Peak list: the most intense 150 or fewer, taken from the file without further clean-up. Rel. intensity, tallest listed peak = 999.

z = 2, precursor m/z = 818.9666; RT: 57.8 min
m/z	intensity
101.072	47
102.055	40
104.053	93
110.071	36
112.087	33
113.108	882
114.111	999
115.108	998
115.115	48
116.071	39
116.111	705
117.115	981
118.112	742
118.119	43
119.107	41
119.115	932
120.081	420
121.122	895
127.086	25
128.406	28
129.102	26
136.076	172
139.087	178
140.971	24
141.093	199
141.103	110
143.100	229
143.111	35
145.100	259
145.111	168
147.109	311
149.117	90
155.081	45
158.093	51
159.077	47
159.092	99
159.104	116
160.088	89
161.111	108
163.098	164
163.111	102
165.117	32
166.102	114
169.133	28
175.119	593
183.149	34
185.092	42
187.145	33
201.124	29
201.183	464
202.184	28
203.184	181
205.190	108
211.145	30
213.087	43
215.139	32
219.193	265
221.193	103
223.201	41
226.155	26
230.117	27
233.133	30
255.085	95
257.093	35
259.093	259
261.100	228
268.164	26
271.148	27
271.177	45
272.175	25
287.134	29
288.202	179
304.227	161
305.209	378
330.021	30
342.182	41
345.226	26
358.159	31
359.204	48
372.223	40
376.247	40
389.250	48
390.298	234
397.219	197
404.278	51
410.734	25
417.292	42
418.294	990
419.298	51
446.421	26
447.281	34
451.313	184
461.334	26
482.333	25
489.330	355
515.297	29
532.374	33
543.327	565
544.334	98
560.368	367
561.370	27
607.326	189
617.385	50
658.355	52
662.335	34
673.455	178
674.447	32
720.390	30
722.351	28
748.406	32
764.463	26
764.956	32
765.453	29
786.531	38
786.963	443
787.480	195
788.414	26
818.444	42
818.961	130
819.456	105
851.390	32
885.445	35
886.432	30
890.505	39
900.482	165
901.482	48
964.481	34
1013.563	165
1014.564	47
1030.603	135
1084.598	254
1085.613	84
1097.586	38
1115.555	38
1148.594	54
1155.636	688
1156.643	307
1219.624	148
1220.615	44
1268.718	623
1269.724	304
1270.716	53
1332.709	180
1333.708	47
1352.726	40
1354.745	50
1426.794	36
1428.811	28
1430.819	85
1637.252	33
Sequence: (+304.21)-IAAILEDAM(+15.99)TIR - 0.99
PTMs: an iTRAQ 8-plex tag on the N-terminus and oxidation on M9
Elemental formula: C64[13C]7H125N18[15N]O22S
Monoisotopic mass: 1635.9172 Da
Precursor mass error: +0.9 ppm
Share of listed intensity explained: 62%
Cleavages seen: 10 of 11
Measured neutral mass: 1635.919 Da
Order not shown by the fragments: A8-M9
Peak labels:
175.12	y1
288.20	y2
389.25	y3
607.33	y5
722.35	y6
851.39	y7
964.48	y8
1148.59	y10
1219.62	y11
418.29	b1
489.33	b2
560.37	b3
673.46	b4
786.53	b5
1030.60	b7
158.09	y1-17
271.18	y2-17
372.22	y3-17
543.33	y5-64
900.48	y8-64
1013.56	y9-64
1084.60	y10-64
1155.64	y11-64
390.30	a1
461.33	a2
532.37	a3
786.96	precursor-64^2+
818.96	precursor^2+
358.16	internal LED
102.06	imm E
104.05	imm M
112.09	imm R-17
305.21	tag ion
113.11	tag reporter
114.11	tag reporter
115.11	tag reporter
115.12	tag reporter
116.11	tag reporter
117.12	tag reporter
118.11	tag reporter
118.12	tag reporter
119.11	tag reporter
119.12	tag reporter
121.12	tag reporter
419.30	b1 13C
544.33	y5-64 13C
561.37	b3 13C
819.46	precursor^2+ 13C
901.48	y8-64 13C
1014.56	y9-64 13C
1156.64	y11-64 13C

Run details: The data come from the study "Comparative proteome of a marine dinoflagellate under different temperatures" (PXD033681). Species of origin: Prorocentrum donghaiense. Experimental condition: material: cells; medium: K medium in filtered seawater (30 psu); itraq mix: 19, 22, 25 and 28 °C, two biological replicates each. Digestion protease: trypsin. Spectra from Q Exactive, fragmentation method HCD.